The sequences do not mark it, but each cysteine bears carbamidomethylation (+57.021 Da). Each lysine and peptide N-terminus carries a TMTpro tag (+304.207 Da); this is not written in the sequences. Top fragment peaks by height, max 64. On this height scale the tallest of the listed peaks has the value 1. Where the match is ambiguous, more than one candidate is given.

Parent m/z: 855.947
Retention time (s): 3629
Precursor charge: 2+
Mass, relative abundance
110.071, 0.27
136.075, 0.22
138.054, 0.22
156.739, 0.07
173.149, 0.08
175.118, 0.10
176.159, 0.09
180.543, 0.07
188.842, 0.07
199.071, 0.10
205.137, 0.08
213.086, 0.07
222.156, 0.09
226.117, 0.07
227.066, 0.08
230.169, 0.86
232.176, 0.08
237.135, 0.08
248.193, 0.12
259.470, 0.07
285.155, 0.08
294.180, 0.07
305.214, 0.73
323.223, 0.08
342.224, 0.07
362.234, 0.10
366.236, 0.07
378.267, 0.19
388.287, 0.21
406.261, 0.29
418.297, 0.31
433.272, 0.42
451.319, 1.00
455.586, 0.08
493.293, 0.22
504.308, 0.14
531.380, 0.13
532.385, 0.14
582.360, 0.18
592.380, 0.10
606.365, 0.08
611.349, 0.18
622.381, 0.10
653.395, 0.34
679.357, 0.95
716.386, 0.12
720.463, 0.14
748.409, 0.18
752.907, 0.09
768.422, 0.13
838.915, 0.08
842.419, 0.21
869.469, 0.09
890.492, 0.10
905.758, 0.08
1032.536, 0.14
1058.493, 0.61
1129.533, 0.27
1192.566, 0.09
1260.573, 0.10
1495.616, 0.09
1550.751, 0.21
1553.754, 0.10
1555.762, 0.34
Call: TSADYTDAMK (very strong, 99%)
Mods: only the fixed ones; Formula: C61[13C]14H121N13[15N]4O25S; Explained intensity: 46%; Bonds covered: 8 of 9; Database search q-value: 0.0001; Protein's organism: Mus musculus
Explained peaks: 136.08: Y immonium; 305.21: intact tag; 378.27: a1+; 406.26: b1+; 451.32: y1+; 493.29: b2+; 582.36: y2+; 653.40: y3+; 679.36: b4+; 768.42: y4+; 842.42: b5+; 869.47: y5+; 1032.54: y6+; 1058.49: b7+; 1129.53: b8+; 1260.57: b9+

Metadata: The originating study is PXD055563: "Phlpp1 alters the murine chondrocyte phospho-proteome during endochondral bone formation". Species sampled: Mus musculus. Sample details: material: chondrocytes; extract: total protein (unenriched); fraction: 10. Digest: trypsin. Acquired on Orbitrap Fusion Lumos.